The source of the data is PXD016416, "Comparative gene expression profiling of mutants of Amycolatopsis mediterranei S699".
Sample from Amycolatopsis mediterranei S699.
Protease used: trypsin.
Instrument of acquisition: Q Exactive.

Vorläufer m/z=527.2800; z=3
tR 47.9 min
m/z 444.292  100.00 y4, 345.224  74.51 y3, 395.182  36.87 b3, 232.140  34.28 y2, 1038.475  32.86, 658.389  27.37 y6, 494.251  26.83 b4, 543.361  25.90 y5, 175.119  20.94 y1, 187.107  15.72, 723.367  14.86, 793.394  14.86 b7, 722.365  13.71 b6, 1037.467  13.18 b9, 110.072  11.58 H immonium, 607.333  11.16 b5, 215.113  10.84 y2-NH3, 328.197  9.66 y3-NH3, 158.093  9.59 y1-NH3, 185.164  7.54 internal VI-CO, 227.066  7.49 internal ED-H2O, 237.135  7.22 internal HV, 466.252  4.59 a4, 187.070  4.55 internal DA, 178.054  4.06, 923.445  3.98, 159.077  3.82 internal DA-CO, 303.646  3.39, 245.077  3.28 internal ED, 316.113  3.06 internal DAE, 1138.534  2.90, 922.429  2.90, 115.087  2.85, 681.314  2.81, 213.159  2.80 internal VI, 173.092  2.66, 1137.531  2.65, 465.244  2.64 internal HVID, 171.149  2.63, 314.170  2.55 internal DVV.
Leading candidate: AWHVIDAEDVVLGR (almost certain, 99%)
Calculated monoisotopic mass: 1578.8154 Da
Matched intensity: 84%
Cleavages seen: 11 of 13
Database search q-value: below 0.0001
From protein: Large ribosomal subunit protein uL13 (rplM, A0A9R0NRE3)
Location: 14-27
Protein's organism: Amycolatopsis mediterranei
Residues whose order the peaks leave open: A1-H3